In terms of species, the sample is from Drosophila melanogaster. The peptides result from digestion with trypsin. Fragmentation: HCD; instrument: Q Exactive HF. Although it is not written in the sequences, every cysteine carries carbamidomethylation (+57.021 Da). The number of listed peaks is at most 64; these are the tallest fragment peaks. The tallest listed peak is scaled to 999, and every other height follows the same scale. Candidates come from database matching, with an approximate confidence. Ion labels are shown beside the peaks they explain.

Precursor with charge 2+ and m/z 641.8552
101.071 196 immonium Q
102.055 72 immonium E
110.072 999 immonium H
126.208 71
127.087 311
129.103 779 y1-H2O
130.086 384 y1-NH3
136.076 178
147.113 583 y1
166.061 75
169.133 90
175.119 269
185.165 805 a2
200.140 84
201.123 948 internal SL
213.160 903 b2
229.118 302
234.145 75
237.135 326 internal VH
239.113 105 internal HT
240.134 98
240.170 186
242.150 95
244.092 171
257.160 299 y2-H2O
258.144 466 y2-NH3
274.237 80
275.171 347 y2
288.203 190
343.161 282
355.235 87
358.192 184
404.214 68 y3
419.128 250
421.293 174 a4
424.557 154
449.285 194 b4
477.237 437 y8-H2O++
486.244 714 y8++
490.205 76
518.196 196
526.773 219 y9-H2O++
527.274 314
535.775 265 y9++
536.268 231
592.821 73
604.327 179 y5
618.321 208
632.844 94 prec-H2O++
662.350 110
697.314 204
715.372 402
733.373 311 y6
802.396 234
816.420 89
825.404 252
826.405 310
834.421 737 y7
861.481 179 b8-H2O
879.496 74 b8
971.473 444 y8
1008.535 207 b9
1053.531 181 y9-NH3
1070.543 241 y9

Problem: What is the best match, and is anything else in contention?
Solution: VLVHTESLEQK - 99%

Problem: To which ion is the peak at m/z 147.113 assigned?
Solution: m/z 147.113: y1, the last residue (K), charge 1+.